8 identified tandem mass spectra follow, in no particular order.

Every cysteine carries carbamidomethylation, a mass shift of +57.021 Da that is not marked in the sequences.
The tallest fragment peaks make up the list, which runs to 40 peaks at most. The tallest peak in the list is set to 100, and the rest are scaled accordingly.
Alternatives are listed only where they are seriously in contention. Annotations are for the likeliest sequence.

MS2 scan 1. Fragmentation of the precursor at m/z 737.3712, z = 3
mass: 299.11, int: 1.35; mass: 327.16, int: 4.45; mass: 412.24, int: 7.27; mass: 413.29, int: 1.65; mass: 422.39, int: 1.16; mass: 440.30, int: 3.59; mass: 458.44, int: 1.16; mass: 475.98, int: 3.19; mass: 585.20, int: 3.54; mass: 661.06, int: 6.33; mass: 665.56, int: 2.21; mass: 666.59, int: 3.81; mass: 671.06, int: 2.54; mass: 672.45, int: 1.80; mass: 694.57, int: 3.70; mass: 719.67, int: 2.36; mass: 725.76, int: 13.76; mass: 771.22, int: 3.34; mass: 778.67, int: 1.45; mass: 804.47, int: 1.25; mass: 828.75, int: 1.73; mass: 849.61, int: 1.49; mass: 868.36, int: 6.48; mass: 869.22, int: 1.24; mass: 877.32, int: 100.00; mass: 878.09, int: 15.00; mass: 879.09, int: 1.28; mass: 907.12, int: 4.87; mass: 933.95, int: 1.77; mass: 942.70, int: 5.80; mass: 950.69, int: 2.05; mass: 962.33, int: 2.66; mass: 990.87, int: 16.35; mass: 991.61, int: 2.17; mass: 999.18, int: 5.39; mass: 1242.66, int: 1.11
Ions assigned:
ion	m/z
y5	665.56
y8	950.69
y8++	475.98
y11++	671.06
y13++	771.22
y15++	877.32
y15+++	585.20
y17++	962.33
y18++	990.87
y19+++	694.57
b4-H2O	327.16
b5-H2O	440.30
Peptide call: ETGGLPDAEKFDTAINEFKK (prob. 0.99)
Formula: C98H152N24O34
Protein: ATP synthase subunit alpha (atpA, A6QIU9)

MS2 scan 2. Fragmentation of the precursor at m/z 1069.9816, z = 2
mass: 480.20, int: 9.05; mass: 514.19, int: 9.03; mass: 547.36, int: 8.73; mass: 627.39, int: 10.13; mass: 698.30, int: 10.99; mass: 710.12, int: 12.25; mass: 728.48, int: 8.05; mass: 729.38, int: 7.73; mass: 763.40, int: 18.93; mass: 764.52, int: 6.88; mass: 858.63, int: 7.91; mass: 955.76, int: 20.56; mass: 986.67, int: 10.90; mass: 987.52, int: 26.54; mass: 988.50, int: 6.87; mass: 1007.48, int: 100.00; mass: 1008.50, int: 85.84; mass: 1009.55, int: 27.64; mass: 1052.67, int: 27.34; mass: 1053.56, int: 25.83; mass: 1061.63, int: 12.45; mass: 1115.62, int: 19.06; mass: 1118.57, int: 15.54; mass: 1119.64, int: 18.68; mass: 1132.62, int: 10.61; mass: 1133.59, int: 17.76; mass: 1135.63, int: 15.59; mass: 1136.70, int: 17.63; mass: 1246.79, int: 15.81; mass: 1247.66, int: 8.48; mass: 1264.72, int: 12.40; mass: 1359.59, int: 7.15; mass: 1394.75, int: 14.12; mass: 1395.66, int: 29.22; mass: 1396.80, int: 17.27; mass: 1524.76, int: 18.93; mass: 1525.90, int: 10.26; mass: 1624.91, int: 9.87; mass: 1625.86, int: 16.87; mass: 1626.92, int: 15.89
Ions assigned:
ion	m/z
y5	547.36
y7	763.40
y9	1007.48
y10	1135.63
y12	1394.75
y14	1624.91
b10	1132.62
y10-NH3	1118.57
b7-NH3	728.48
b8-H2O	858.63
b9-NH3	987.52
b10-NH3	1115.62
b12-NH3	1359.59
y7 isotope	764.52
b9-NH3 isotope	988.50
Peptide call: QGESITEMQQPFSEGDEVK (prob. 0.90)
Formula: C89H139N23O36S
Protein: DNA topoisomerase 3 (topB, Q99S17)

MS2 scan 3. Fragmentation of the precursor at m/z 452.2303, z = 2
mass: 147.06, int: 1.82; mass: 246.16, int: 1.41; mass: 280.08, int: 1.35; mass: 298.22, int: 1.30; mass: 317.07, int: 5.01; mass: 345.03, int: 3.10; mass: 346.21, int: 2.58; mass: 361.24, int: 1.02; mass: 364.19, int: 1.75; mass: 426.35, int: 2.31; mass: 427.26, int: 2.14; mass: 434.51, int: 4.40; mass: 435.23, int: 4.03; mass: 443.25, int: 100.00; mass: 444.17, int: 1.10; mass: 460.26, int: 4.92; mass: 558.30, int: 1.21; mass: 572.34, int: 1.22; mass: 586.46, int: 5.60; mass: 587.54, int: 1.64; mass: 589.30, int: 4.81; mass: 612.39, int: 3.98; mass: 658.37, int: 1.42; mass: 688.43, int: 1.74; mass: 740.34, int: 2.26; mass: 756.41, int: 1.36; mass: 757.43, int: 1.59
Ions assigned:
ion	m/z
y3	346.21
y4	460.26
y5	589.30
b5	558.30
b4-H2O	426.35
b6-NH3	612.39
b7-NH3	740.34
precursor-H2O++	443.25
Peptide call: QSVENAQK (prob. 0.99)
Formula: C36H62N12O15
Protein: cysteine-S-conjugate beta-lyase (NWMN_0350, A0A0H3K6W7)

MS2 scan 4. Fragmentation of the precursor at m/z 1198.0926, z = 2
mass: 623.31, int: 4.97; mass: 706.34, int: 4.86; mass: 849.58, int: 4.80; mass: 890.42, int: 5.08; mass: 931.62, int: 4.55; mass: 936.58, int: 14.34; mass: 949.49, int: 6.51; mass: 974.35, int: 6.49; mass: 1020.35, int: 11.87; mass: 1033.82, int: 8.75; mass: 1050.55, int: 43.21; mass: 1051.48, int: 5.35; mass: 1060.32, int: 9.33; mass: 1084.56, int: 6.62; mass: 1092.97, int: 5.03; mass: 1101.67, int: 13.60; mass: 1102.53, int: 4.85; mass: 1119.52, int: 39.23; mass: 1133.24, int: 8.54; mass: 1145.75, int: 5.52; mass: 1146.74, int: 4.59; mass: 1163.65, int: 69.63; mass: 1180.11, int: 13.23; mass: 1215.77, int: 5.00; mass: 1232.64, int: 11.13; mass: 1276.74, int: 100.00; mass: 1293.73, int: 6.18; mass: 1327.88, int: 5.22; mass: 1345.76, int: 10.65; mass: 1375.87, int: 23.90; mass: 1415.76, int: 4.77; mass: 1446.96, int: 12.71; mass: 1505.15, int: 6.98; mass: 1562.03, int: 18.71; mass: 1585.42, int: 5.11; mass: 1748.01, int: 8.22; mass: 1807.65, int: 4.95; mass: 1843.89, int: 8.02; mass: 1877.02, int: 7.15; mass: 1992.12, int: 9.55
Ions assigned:
ion	m/z
y7	849.58
y8	936.58
y9	1050.55
y10	1163.65
y11	1276.74
y12	1375.87
y13	1446.96
y14	1562.03
y16	1748.01
y17	1877.02
y19++	1060.32
b8	949.49
b9	1020.35
b10	1119.52
b11	1232.64
b12	1345.76
b18	1992.12
y10-H2O	1145.75
b8-H2O	931.62
b10-H2O	1101.67
b11-NH3	1215.77
b12-H2O	1327.88
y9 isotope	1051.48
Peptide call: IYQNEDADAVIINSNFAIEQK (prob. 0.99)
Formula: C105H163N27O37
Protein: Lipoprotein (NWMN_0782, A0A0H3K6X5)

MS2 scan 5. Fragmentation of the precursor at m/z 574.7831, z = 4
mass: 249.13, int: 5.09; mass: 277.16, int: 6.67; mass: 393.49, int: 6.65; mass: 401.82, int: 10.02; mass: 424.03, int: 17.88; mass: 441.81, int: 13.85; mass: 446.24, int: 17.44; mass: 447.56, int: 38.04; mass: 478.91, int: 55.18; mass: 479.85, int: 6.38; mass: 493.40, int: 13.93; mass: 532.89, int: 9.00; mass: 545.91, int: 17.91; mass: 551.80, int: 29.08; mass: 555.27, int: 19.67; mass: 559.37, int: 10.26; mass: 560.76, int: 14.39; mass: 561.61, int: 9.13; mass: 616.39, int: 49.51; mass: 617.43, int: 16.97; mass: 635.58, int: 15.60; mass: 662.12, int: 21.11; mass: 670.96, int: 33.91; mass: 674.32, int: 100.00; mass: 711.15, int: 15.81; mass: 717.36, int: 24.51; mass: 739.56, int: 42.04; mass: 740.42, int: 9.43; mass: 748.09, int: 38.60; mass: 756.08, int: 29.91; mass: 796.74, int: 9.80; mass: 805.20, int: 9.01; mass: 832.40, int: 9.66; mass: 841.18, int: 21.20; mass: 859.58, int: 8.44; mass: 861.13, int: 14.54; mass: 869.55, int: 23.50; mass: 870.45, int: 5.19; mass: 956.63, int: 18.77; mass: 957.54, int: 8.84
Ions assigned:
ion	m/z
y4	446.24
y5	559.37
y6	616.39
y8	859.58
y9	956.63
y9++	478.91
y14++	739.56
y15++	796.74
y19+++	674.32
b2	277.16
b11++	635.58
b11+++	424.03
b12++	670.96
b12+++	447.56
b14++	748.09
b15++	841.18
b16++	869.55
a2	249.13
y20+++ or b20+++	717.36
y6 isotope	617.43
y9 isotope	957.54
Peptide call: FENKDANGQQHAPGWGLDALK (prob. 0.99)
Formula: C101H150N30O32
Protein: Uncharacterized protein (NWMN_0347, A0A0H3K6W6)

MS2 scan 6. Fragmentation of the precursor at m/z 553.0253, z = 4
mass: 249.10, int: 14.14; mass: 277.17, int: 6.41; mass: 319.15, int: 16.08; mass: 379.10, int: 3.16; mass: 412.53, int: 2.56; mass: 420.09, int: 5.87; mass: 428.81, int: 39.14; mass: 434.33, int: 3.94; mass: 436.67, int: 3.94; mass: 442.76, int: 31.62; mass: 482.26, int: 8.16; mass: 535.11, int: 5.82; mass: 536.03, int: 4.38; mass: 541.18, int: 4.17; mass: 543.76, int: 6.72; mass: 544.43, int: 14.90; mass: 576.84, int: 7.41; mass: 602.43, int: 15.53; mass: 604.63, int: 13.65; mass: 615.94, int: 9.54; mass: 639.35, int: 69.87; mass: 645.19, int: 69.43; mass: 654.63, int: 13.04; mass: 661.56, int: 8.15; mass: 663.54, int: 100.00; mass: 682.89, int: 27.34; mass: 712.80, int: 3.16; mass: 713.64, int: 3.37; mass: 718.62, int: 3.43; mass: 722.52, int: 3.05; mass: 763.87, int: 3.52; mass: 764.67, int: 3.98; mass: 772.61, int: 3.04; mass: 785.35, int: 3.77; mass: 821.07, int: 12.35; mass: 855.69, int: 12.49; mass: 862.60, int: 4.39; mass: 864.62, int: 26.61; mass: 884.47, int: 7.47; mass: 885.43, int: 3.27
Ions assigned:
ion	m/z
y3	319.15
y4	482.26
y11++	663.54
y12++	712.80
y15+++	602.43
y16+++	645.19
y17+++	682.89
b2	277.17
b6	785.35
b7	884.47
b12++	763.87
b13++	821.07
b14++	864.62
b5-H2O	639.35
b14-H2O++	855.69
a2	249.10
b7++ or y11+++	442.76
b7 isotope	885.43
Peptide call: YLQDHQVPIREFNSYGSR (prob. 0.90)
Formula: C98H145N29O30
Protein: Aconitate hydratase A (acnA, P63433)

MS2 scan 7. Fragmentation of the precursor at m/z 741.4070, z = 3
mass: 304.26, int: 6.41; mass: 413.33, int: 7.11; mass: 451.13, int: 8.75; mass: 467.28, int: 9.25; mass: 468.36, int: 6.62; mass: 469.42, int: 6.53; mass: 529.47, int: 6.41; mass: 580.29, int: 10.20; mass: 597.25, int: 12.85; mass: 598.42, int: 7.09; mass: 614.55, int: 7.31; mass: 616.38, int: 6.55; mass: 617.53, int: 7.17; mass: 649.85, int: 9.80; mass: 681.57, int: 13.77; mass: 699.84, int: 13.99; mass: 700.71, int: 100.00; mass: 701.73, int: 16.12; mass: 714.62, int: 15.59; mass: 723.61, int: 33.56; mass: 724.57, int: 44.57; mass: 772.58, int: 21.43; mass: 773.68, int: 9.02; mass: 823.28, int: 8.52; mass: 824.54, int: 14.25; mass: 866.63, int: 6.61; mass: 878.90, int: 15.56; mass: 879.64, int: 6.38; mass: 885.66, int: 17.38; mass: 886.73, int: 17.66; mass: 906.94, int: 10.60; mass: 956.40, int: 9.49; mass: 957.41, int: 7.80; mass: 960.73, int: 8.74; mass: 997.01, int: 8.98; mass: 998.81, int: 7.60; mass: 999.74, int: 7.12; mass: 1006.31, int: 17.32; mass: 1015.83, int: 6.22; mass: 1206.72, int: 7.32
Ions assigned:
ion	m/z
y2	304.26
y3	467.28
y4	580.29
y6	823.28
y16++	906.94
y17++	956.40
b14++	700.71
b17++	878.90
y12-H2O++	723.61
y18-NH3++ or y18-H2O++	997.01
Peptide call: VLVVGAGYVSLEVLENLYER (prob. 0.90)
Formula: C102H164N24O31
Protein: Coenzyme A disulfide reductase (cdr, A6QFI1)

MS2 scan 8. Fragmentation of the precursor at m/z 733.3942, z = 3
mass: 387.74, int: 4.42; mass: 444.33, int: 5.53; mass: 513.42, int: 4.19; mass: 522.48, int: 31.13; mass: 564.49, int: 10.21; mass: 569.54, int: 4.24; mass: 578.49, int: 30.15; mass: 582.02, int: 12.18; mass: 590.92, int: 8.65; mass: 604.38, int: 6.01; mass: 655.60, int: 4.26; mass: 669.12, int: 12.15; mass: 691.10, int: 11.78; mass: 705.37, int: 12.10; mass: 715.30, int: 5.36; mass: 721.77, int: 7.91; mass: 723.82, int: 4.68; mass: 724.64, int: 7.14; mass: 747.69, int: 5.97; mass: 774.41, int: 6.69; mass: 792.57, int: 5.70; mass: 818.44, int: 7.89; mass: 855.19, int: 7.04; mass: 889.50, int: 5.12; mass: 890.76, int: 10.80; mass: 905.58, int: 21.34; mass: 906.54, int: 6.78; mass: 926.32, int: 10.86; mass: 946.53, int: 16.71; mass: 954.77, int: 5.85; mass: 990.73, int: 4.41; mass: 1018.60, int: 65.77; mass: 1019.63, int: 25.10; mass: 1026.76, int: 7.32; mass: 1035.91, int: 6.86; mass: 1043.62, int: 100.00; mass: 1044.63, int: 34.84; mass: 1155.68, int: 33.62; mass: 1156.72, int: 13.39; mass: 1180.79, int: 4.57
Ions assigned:
ion	m/z
y7	604.38
y8	705.37
y9	818.44
y10	889.50
y11	946.53
y12	1043.62
y12++	522.48
y13	1180.79
y13++	590.92
b7	792.57
b8	905.58
b9	1018.60
b10	1155.68
b10++	578.49
b12++	655.60
b13++	691.10
b14++	747.69
b16++	855.19
b17++	890.76
b18++	926.32
b19++	954.77
b21++	1026.76
y12-H2O++	513.42
y13-H2O++	582.02
b7-H2O	774.41
b8 isotope	906.54
b9 isotope	1019.63
y12 isotope	1044.63
b10 isotope	1156.72
Peptide call: RSGLNYTILHPGALTNAAGSGK (prob. 0.99)
Formula: C95H156N30O30
Protein: Uncharacterized protein (NWMN_2048, A0A0H3KI18)

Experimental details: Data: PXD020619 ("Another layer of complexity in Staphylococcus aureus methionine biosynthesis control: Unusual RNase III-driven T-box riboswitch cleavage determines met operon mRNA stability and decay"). Sample species: Staphylococcus aureus subsp. aureus str. Newman. The proteins underwent trypsin digestion. Low-resolution MS/MS; allow 0.5 m/z on fragment masses.